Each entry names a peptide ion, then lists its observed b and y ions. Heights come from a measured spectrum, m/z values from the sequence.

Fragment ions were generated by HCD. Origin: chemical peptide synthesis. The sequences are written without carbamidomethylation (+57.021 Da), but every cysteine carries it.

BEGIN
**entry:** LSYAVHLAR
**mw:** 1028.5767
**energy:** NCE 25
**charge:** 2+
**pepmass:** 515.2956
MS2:
175.119; 11 <y1> / 201.123; 36 <b2> / 246.156; 11 <y2> / 248.653; 2 <y4(2+)> /
298.187; 3 <y5(2+)> / 333.706; 14 <y6(2+)> / 359.240; 21 <y3> / 364.187; 15 <b3> /
415.238; 100 <y7(2+)> / 435.224; 24 <b4> / 496.299; 81 <y4> / 534.292; 7 <b5> /
595.367; 52 <y5> / 666.405; 49 <y6> / 671.351; 8 <b6> / 784.435; 7 <b7> /
829.468; 51 <y7> / 855.472; 6 <b8>
END

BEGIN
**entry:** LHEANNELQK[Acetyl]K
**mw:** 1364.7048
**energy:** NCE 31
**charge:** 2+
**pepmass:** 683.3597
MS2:
147.113; 9 <y1> / 251.150; 100 <b2> / 317.218; 34 <y2> / 380.193; 39 <b3> /
445.277; 11 <y3> / 451.230; 6 <b4> / 558.361; 14 <y4> / 565.273; 3 <b5> /
610.307; 1 <b10(2+)> / 626.818; 80 <y10(2+)> / 679.316; 3 <b6> / 687.404; 5 <y5> /
801.446; 10 <y6> / 808.358; 14 <b7> / 915.489; 16 <y7> / 921.442; 8 <b8> /
986.527; 44 <y8> / 1049.501; 10 <b9> / 1115.569; 74 <y9> / 1219.607; 3 <b10>
END

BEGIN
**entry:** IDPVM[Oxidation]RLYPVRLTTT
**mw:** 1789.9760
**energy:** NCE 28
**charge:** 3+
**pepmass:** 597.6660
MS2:
120.066; 4 <y1> / 221.113; 2 <y2> / 229.118; 26 <b2> / 394.237; 8 <y7(2+)> /
421.234; 2 <b7(2+)> / 502.765; 4 <b8(2+)> / 683.879; 8 <y11(2+)> / 690.414; 2 <y6> /
733.413; 8 <y12(2+)> / 781.940; 100 <y13(2+)> / 787.467; 25 <y7> / 839.453; 19 <y14(2+)> /
950.531; 2 <y8>
END

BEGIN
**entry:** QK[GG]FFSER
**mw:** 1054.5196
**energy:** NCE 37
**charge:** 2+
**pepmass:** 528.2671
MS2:
175.119; 32 <y1> / 304.162; 7 <y2> / 371.204; 2 <b2> / 391.194; 36 <y3> /
538.262; 53 <y4> / 685.330; 100 <y5> / 881.415; 2 <b6> / 927.468; 5 <y6>
END

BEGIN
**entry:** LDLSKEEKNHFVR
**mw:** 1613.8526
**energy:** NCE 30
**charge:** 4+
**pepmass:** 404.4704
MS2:
175.119; 33 <y1> / 229.118; 26 <b2> / 274.187; 13 <y2> / 279.661; 18 <y4(2+)> /
336.682; 8 <y5(2+)> / 396.216; 10 <y9(3+)> / 400.730; 9 <y6(2+)> / 421.256; 28 <y3> /
425.226; 38 <y10(3+)> / 462.921; 39 <y11(3+)> / 465.251; 16 <y7(2+)> / 501.263; 100 <y12(3+)> /
529.773; 27 <y8(2+)> / 558.315; 34 <y4> / 593.820; 29 <y9(2+)> / 597.809; 2 <b10(2+)> /
637.336; 93 <y10(2+)> / 672.358; 17 <y5> / 800.453; 6 <y6> / 929.495; 7 <y7> /
1058.538; 7 <y8>
END

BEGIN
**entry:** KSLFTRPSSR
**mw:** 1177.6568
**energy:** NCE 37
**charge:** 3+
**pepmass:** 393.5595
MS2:
175.119; 28 <y1> / 216.134; 4 <b2> / 223.622; 2 <y4(2+)> / 262.151; 3 <y2> /
301.672; 3 <y5(2+)> / 349.183; 5 <y3> / 352.196; 8 <y6(2+)> / 425.730; 22 <y7(2+)> /
446.236; 62 <y4> / 482.272; 28 <y8(2+)> / 525.788; 100 <y9(2+)> / 703.385; 1 <y6> /
850.453; 2 <y7>
END

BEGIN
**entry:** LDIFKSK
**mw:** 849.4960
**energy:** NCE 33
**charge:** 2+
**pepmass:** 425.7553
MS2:
147.113; 11 <y1> / 229.118; 74 <b2> / 234.145; 55 <y2> / 311.700; 10 <y5(2+)> /
342.202; 8 <b3> / 362.240; 59 <y3> / 369.213; 7 <y6(2+)> / 509.308; 100 <y4> /
622.392; 76 <y5> / 704.398; 1 <b6> / 737.419; 100 <y6>
END

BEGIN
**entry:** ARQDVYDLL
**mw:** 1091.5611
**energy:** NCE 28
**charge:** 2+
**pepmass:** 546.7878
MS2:
132.102; 15 <y1> / 228.146; 1 <b2> / 245.186; 12 <y2> / 367.185; 2 <b6(2+)> /
424.698; 11 <b7(2+)> / 471.231; 9 <b4> / 481.241; 2 <b8(2+)> / 570.299; 28 <b5> /
733.363; 13 <b6> / 848.390; 100 <b7> / 961.474; 26 <b8>
END

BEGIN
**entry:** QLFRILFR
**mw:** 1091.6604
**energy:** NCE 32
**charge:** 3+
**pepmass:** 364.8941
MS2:
175.119; 66 <y1> / 322.187; 64 <y2> / 352.732; 44 <y5(2+)> / 426.266; 100 <y6(2+)> /
435.271; 53 <y3> / 459.782; 4 <b7(2+)> / 482.808; 31 <y7(2+)> / 548.355; 42 <y4>
END

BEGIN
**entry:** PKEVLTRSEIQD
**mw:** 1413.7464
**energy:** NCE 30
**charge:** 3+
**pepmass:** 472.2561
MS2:
134.045; 51 <y1> / 226.155; 19 <b2> / 262.103; 5 <y2> / 355.198; 9 <b3> /
412.753; 4 <b7(2+)> / 454.266; 5 <b4> / 456.269; 3 <b8(2+)> / 520.790; 100 <b9(2+)> /
567.350; 3 <b5> / 577.332; 88 <b10(2+)> / 641.362; 17 <b11(2+)> / 1040.573; 15 <b9> /
1153.658; 3 <b10>
END

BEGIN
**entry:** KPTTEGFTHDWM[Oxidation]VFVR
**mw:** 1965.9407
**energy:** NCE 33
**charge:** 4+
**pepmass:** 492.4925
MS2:
175.119; 29 <y1> / 211.132; 2 <y3(2+)> / 226.155; 14 <b2> / 260.666; 2 <y4(2+)> /
274.187; 42 <y2> / 327.203; 5 <b3> / 421.256; 100 <y3> / 428.250; 12 <b4> /
434.203; 13 <b11(3+)> / 483.215; 2 <b12(3+)> / 500.248; 3 <b9(2+)> / 520.324; 55 <y4> /
553.266; 8 <y8(2+)> / 557.293; 6 <b5> / 557.762; 39 <b10(2+)> / 603.790; 7 <y9(2+)> /
614.314; 11 <b6> / 650.801; 24 <b11(2+)> / 667.360; 2 <y5> / 677.324; 3 <y10(2+)> /
705.835; 9 <y11(2+)> / 724.319; 18 <b12(2+)> / 761.383; 5 <b7> / 773.853; 3 <b13(2+)> /
853.439; 3 <y6> / 862.430; 3 <b8> / 968.466; 5 <y7> / 999.489; 1 <b9> /
1105.525; 1 <y8> / 1114.516; 2 <b10>
END